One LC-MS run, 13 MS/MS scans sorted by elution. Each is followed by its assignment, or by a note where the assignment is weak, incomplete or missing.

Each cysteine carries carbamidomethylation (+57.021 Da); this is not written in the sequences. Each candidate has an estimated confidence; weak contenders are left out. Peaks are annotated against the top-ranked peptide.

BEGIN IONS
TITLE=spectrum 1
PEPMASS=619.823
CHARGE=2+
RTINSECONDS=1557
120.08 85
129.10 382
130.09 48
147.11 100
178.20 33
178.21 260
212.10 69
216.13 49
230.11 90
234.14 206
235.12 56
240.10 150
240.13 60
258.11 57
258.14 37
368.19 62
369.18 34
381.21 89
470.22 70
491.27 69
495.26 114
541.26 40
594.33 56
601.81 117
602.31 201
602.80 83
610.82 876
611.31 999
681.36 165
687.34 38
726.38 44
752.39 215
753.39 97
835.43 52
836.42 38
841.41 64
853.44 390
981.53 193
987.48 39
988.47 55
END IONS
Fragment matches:
m/z 147.11: y1
m/z 234.14: y2
m/z 381.21: y3
m/z 495.26: y4
m/z 594.33: y5
m/z 681.36: y6
m/z 752.39: y7
m/z 853.44: y8
m/z 981.53: y9
m/z 491.27: y9^2
m/z 258.11: b2
m/z 129.10: y1-H2O
m/z 130.09: y1-NH3
m/z 216.13: y2-H2O
m/z 835.43: y8-H2O
m/z 836.42: y8-NH3
m/z 240.10: b2-H2O
m/z 368.19: b3-H2O
m/z 369.18: b3-NH3
m/z 470.22: b4-NH3
m/z 541.26: b5-NH3
m/z 726.38: b7-H2O
m/z 841.41: b8-NH3
m/z 988.47: b9-NH3
m/z 230.11: a2
m/z 610.82: precursor-H2O^2
m/z 611.31: precursor-NH3^2
m/z 240.13: internal EK-H2O
m/z 258.14: internal EK
m/z 120.08: immonium F
Putative peptide: QEKTASVNFSK
Posterior probability: 99%
Formula: C53H87N15O19
Calculated mass: 1237.6303 Da
Intensity explained: 83%
Stretches of unproven order: Q1-E2

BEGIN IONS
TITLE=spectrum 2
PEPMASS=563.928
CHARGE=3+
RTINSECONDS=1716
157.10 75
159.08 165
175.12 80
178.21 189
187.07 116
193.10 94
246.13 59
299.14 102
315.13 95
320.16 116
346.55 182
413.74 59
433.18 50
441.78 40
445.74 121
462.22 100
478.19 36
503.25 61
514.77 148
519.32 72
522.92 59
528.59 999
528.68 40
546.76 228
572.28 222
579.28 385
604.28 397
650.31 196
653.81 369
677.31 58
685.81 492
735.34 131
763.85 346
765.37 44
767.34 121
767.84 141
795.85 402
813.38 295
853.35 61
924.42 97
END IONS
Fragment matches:
m/z 175.12: y1
m/z 445.74: y8^2
m/z 503.25: y9^2
m/z 546.76: y10^2
m/z 604.28: y11^2
m/z 685.81: y12^2
m/z 767.34: y13^2
m/z 795.85: y14^2
m/z 157.10: b2
m/z 320.16: b3
m/z 413.74: y8-CH4SO^2
m/z 514.77: y10-CH4SO^2
m/z 572.28: y11-CH4SO^2
m/z 653.81: y12-CH4SO^2
m/z 735.34: y13-CH4SO^2
m/z 763.85: y14-CH4SO^2
m/z 767.84: y13^2 isotope
Putative peptide: VGYYDSDVM(ox)GRGQAR
Posterior probability: 99%
Formula: C70H108N22O25S
Calculated mass: 1688.7577 Da
Intensity explained: 50%
Stretches of unproven order: V8-A14
Probable co-eluting peptide: DAQYAPGYDK [z=2] - b2 187.07, b3 315.13, b4 478.19, y5 579.28, y6 650.31, y7 813.38

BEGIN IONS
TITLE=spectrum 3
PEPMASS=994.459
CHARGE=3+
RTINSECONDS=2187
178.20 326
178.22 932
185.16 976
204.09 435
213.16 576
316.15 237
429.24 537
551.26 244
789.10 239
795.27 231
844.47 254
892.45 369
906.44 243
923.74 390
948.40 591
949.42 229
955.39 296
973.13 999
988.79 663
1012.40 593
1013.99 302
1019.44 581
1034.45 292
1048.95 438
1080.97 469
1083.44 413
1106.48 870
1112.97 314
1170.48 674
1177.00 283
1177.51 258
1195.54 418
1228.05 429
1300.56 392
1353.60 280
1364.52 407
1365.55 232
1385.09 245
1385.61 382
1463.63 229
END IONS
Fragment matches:
m/z 551.26: y5
m/z 955.39: y8
m/z 1012.40: y9
m/z 1083.44: y10
m/z 1170.48: y11
m/z 1112.97: y20^2
m/z 1177.00: y21^2
m/z 1385.09: y25^2
m/z 923.74: y25^3
m/z 213.16: b2
m/z 429.24: b4
m/z 906.44: b16^2
m/z 1013.99: b19^2
m/z 948.40: y9-CH4SO
m/z 1019.44: y10-CH4SO
m/z 1106.48: y11-CH4SO
m/z 1300.56: y13-CH4SO
m/z 1080.97: y20-CH4SO^2
m/z 185.16: a2
m/z 973.13: precursor-CH4SO^3
m/z 988.79: precursor-NH3^3
m/z 316.15: internal VTD
Putative peptide: LVTDVTKKEDSCQLGHSAGPCM(ox)GMTSR
Posterior probability: 85%
Competing matches: other (15%)
Formula: C119H201N37O44S4
Calculated mass: 2980.3511 Da
Intensity explained: 63%
Stretches of unproven order: L1-V2, T3-D4, V5-T6, K8-H16, P20-M22, G23-R27

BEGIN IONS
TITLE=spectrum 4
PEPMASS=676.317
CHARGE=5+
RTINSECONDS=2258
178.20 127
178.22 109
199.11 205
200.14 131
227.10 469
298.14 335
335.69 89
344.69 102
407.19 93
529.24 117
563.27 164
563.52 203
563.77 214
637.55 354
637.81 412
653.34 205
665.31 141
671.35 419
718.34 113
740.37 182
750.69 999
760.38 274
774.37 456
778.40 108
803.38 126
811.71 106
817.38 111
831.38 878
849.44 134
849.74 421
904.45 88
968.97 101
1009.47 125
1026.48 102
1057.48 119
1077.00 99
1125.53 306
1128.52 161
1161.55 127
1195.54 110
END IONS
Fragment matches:
m/z 665.31: y5
m/z 778.40: y6
m/z 849.44: y7
m/z 1009.47: y8
m/z 1195.54: y9
m/z 760.38: y12^2
m/z 904.45: y14^2
m/z 968.97: y15^2
m/z 1026.48: y16^2
m/z 1077.00: y17^2
m/z 718.34: y17^3
m/z 1125.53: y18^2
m/z 750.69: y18^3
m/z 774.37: y19^3
m/z 817.38: y20^3
m/z 849.74: y21^3
m/z 671.35: b6
m/z 831.38: b7
m/z 1057.48: b9
m/z 529.24: b9^2
m/z 1128.52: b10
m/z 653.34: b6-H2O
m/z 407.19: b7-H2O^2
m/z 200.14: a2
m/z 803.38: a7
m/z 199.11: internal PT
m/z 227.10: internal PE
m/z 298.14: internal PEA
Putative peptide: NLREGTCPEAPTDECKPVKWCALSHHER
Posterior probability: 99%
Formula: C141H221N45O46S3
Calculated mass: 3376.5499 Da
Intensity explained: 76%
Stretches of unproven order: N1-T6, C15-K16, P17-K19, S24-R28

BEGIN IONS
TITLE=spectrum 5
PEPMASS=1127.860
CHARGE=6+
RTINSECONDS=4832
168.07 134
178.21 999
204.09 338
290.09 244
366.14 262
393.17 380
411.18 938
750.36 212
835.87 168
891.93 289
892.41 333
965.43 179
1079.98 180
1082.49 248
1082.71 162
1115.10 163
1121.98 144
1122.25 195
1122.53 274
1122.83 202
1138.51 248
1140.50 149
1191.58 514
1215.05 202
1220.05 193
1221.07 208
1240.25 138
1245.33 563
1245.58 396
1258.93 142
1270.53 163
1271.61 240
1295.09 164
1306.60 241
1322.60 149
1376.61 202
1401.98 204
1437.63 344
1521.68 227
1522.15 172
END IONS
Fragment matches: no ion series assigned
Putative peptide: no peptide assigned

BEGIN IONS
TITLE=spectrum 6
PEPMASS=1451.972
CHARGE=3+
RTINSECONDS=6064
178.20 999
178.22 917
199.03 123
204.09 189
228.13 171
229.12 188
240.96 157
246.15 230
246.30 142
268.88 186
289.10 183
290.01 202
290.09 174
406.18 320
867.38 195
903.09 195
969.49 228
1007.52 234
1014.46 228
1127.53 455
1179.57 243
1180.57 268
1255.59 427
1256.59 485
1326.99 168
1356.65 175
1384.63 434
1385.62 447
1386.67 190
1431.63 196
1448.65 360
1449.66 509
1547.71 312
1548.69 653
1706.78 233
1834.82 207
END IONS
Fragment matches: no ion series assigned
Putative peptide: no peptide assigned

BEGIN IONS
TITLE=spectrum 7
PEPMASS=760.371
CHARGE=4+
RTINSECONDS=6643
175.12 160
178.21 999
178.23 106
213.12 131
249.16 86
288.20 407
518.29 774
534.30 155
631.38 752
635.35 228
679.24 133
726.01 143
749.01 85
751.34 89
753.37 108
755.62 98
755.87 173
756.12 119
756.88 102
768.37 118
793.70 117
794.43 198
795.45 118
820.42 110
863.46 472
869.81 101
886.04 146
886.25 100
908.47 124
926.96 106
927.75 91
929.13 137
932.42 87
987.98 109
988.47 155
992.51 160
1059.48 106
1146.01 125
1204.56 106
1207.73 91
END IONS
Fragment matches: no ion series assigned
Putative peptide: no reliable match

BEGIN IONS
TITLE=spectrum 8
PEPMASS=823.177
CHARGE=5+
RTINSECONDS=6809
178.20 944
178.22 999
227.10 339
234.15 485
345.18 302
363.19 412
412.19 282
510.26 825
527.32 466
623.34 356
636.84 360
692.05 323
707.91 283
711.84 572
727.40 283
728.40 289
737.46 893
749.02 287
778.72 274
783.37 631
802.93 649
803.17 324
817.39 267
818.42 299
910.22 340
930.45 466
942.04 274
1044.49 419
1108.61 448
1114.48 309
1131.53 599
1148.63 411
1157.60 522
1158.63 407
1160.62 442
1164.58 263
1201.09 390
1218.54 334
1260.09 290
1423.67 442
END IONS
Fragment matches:
m/z 234.15: y2
m/z 363.19: y3
m/z 510.26: y4
m/z 623.34: y5
m/z 783.37: y6
m/z 930.45: y7
m/z 1044.49: y8
m/z 1131.53: y9
m/z 1218.54: y10
m/z 817.39: b7
m/z 636.84: b11^2
m/z 749.02: b19^3
m/z 345.18: y3-H2O
m/z 1114.48: y9-NH3
m/z 227.10: b2-NH3
m/z 1201.09: b21-H2O^2
Putative peptide: KDKADCVQTLLLDQQHM(ox)FGSSVTDCSSNFCLFESK
Posterior probability: 90%
Formula: C173H271N47O61S4
Calculated mass: 4110.8431 Da
Intensity explained: 39%
Stretches of unproven order: K1-V7, Q8-L11, L12-G19, S20-C25, S34-K35

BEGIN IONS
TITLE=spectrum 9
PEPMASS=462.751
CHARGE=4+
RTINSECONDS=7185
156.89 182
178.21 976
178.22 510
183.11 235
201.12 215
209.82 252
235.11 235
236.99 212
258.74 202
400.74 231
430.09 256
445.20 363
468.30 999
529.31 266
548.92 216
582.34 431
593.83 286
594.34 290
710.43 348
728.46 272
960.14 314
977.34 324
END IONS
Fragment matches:
m/z 468.30: y4
m/z 582.34: y5
m/z 710.43: y6
m/z 529.31: y9^2
m/z 593.83: y10^2
Putative peptide: AGFSWIEVTFKNPPVR
Posterior probability: 90%
Formula: C88H130N22O22
Calculated mass: 1846.9730 Da
Intensity explained: 31%
Stretches of unproven order: A1-I6, V8-F10, P13-R16

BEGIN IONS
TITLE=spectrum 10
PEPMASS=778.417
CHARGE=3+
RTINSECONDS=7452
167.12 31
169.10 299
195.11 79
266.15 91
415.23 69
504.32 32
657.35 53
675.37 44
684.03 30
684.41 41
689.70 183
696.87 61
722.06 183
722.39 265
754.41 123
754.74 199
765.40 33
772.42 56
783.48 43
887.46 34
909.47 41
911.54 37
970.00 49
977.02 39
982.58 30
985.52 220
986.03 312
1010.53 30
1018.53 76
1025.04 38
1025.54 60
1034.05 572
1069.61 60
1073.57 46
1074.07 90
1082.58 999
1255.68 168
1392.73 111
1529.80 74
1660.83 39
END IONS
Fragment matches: no ion series assigned
Putative peptide: none found

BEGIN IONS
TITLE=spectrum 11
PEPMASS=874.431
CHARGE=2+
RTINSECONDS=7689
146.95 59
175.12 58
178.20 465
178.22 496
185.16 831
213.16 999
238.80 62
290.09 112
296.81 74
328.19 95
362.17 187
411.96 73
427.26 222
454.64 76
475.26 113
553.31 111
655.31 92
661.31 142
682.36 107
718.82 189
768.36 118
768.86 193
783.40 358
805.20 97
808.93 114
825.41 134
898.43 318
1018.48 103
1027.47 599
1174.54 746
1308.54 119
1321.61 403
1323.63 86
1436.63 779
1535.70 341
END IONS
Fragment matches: no ion series assigned
Putative peptide: not identified

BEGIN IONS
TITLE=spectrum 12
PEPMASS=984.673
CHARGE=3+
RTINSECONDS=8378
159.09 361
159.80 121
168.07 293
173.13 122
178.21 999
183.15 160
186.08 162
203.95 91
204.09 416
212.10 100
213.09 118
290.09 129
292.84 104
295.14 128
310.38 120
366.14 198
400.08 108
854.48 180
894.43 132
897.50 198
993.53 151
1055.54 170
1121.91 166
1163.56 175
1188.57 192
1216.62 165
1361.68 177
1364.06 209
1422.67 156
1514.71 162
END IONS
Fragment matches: no ion series assigned
Putative peptide: none found

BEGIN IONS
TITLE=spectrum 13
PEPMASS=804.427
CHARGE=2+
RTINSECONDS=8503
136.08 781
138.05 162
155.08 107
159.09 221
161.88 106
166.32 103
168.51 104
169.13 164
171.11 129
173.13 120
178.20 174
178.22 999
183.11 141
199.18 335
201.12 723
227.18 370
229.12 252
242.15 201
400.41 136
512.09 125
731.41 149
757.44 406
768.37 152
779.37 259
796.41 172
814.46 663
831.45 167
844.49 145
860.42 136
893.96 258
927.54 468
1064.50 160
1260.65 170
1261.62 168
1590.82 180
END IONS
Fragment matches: no ion series assigned
Putative peptide: no confident match

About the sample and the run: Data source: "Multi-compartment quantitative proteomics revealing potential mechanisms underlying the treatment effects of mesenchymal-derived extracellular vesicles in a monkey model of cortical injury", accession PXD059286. The sample comes from Macaca mulatta. Aged female rhesus monkeys received a cortical injury to the hand area of primary motor cortex and were given intravenous vehicle (PBS) or mesenchymal stromal cell-derived extracellular vesicles; brain tissue, CSF and plasma proteomes were profiled over time. These runs are depleted plasma collected 14 days after injury, before the second infusion, from six monkeys. High Select depletion of abundant plasma proteins, detergent-cocktail extraction, precipitation and on-pellet trypsin digestion (SEPOD); nano-LC on 65 cm CSH C18 column, 180 min gradient, Orbitrap Fusion Lumos DDA, 240k MS1, HCD MS2 in Orbitrap. Sample details: material: depleted plasma; health: cortical injury of primary motor cortex; time: 14 days after injury (before second infusion). Proteins were digested with trypsin. Run on Orbitrap Fusion Lumos, fragmented with HCD.